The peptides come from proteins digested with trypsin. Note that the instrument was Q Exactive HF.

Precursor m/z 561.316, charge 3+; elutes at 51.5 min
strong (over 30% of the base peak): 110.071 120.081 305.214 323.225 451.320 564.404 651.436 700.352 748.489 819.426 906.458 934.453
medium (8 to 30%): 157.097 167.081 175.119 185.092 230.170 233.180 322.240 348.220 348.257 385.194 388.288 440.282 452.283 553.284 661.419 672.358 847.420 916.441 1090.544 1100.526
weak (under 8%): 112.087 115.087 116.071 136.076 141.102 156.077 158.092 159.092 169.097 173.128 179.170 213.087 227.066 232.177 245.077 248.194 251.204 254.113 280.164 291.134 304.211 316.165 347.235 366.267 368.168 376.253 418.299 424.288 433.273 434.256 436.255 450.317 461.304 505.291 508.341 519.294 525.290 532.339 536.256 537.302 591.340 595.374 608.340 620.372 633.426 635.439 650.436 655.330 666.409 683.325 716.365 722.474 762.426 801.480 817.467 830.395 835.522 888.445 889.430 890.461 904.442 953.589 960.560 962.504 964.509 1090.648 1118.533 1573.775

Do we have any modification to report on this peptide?
Yes, it has a TMTpro tag on K12.

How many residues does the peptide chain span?
It has 12 residues.

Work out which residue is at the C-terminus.
Lysine, i.e. K.

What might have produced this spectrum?
NNRPAFFSPSLK[+304.2071]
Confidence in the match: 0.99

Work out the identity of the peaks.
y1 (451.320); imm. F (120.081); y3 (651.436); a8 (906.458); b6 (700.352); y4 (748.489); y2 (564.404); a7 (819.426); b8 (934.453); intact tag (305.214); a6 (672.358); b7 (847.420); b8-H2O (916.441); internal SP (185.092); internal SP-CO (157.097); b5 (553.284); b3 (385.194); internal SP-H2O (167.081); a10 (1090.544); b10-H2O (1100.526); b6-NH3 (683.325); y3-H2O (633.426); internal PA (169.097); b10 (1118.533); b3-NH3 (368.168); internal PA-CO (141.102); a5 (525.290); y5 (835.522); internal PAF (316.165); b5-NH3 (536.256); imm. R-NH3 (112.087); b7-NH3 (830.395)

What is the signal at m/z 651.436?
For m/z 651.436, the assignment is y3: the last 3 residues (SLK), charge 1+.

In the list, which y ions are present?
y1, y2, y3, y4 and y5.

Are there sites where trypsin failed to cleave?
Zero missed sites.